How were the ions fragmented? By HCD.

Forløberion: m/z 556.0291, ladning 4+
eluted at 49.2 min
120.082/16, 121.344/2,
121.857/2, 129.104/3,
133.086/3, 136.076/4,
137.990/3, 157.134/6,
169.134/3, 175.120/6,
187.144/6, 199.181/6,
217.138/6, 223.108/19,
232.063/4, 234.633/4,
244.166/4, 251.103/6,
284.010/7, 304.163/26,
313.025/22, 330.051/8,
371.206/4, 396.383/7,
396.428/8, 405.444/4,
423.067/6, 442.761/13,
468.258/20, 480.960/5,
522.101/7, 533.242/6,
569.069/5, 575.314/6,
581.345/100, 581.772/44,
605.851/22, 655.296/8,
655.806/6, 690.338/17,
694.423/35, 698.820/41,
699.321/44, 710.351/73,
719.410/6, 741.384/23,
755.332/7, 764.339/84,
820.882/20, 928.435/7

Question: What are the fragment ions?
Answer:
y(1) +R 175.120
y(2) +E 304.163
y(8)²⁺ 533.242
y(9)²⁺ +P 581.772
y(10)²⁺ +F 655.296
y(11)²⁺ +S 698.820
y(12)²⁺ +M 764.339
y(13)²⁺ +I 820.882
b(4) 371.206
b(5) +P 468.258
b(5)²⁺ 234.633
b(6) +I 581.345
b(7) +I 694.423
y(12)-H2O²⁺ 755.332
immonium F 120.082
immonium Y 136.076
y(11)²⁺ isotope 699.321

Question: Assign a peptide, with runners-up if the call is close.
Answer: KNGAPIIMSFPHFYQADER
How sure: confident, 99%
Runners-up: none close